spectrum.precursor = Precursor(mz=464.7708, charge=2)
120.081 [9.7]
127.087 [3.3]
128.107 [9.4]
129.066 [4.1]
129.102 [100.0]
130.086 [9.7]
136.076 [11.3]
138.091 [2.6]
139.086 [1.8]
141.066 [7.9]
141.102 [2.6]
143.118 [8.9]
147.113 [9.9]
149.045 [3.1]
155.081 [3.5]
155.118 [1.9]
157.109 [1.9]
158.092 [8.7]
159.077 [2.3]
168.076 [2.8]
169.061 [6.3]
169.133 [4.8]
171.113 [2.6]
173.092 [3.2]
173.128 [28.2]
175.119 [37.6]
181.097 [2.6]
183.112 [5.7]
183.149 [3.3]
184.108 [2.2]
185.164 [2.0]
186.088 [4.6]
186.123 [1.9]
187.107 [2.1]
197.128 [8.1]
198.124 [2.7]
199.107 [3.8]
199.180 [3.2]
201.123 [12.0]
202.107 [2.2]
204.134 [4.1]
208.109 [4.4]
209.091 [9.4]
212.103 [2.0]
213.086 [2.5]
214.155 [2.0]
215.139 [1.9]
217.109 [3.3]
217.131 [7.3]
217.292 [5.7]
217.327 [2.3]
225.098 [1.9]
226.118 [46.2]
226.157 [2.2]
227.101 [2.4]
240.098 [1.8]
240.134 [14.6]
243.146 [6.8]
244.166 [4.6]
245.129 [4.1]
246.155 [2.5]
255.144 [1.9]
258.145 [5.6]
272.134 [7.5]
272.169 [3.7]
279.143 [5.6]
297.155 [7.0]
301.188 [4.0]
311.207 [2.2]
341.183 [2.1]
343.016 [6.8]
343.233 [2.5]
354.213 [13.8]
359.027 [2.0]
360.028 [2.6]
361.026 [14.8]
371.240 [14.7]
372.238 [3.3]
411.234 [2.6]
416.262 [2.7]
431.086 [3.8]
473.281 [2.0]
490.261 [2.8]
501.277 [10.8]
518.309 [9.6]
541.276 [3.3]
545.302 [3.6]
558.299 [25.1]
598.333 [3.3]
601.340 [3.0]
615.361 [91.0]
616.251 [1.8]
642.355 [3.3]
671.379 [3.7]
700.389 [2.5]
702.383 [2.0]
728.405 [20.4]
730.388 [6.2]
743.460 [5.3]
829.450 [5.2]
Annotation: immonium F 120.081, y1-H2O 157.109, a2 158.092, b2-H2O 168.076, b2-NH3 169.061, y1 175.119, b2 186.088, b3-NH3 297.155, y3-NH3 354.213, y3 371.240, b4 411.234, y4-NH3 501.277, y4 518.309, b5-NH3 541.276, b5 558.299, y5-NH3 598.333, y5 615.361, y6 743.460
First choice: ANKPFPVR
Estimated probability: 0.98
Modified residues: none; From protein: X-ray repair cross-complementing protein 6 (Xrcc6, P23475); Protein positions: 278-285; Species: Mus musculus; Precursor neutral mass: 927.527 Da

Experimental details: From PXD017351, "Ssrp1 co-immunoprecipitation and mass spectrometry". Organism(s): Mus musculus. Sample conditions: strain: E14 embryonic stem cells; material: cells; treatment: bait: 3HA-Ssrp1; extract: anti-HA immunoprecipitation. Digestion was done with trypsin. Tandem mass spectra were obtained on Q Exactive by means of HCD fragmentation.